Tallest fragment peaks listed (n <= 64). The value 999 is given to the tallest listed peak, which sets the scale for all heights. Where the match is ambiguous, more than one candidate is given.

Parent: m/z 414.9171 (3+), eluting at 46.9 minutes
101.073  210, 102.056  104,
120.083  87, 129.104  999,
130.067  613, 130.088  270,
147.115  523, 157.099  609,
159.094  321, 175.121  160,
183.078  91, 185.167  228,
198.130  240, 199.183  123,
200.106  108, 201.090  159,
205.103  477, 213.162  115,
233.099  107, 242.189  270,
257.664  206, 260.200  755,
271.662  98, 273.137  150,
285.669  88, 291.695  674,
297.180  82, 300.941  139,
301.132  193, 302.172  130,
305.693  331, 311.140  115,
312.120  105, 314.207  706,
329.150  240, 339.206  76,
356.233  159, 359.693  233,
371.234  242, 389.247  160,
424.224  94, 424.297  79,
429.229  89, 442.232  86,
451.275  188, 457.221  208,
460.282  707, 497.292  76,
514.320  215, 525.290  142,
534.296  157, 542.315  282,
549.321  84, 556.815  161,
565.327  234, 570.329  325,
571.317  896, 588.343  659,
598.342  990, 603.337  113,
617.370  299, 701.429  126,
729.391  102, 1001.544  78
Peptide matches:
- LKNWLQAELK (prob. 0.99)
Mods: none
Monoisotopic mass: 1241.7132 Da
Precursor mass error: +13.1 ppm
Backbone bonds with an ion: 9 of 9
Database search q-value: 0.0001
Precursor neutral mass: 1241.729 Da
Order not fixed by the main ion series: none
Peaks accounted for:
- y1, 147.12
- y2, 260.20
- y3, 389.25
- y4, 460.28
- y5, 588.34
- y6, 701.43
- y9 2+, 565.33
- b2, 242.19
- b3, 356.23
- b4, 542.32
- b4 2+, 271.66
- y1-H2O, 129.10
- y1-NH3, 130.09
- y3-H2O, 371.23
- y5-H2O, 570.33
- y5-NH3, 571.32
- y5-H2O 2+, 285.67
- y9-NH3 2+, 556.82
- b3-NH3, 339.21
- b4-NH3, 525.29
- a4, 514.32
- int QAE-H2O, 311.14
- int QAE, 329.15
- int KNW, 429.23
- int LQAE, 442.23
- immonium Q, 101.07
- immonium E, 102.06
- immonium W, 159.09

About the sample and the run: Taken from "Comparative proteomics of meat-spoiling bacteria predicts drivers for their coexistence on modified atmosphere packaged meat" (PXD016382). Protease for the digest: trypsin. Fragmentation by HCD; spectra measured on Q Exactive HF-X.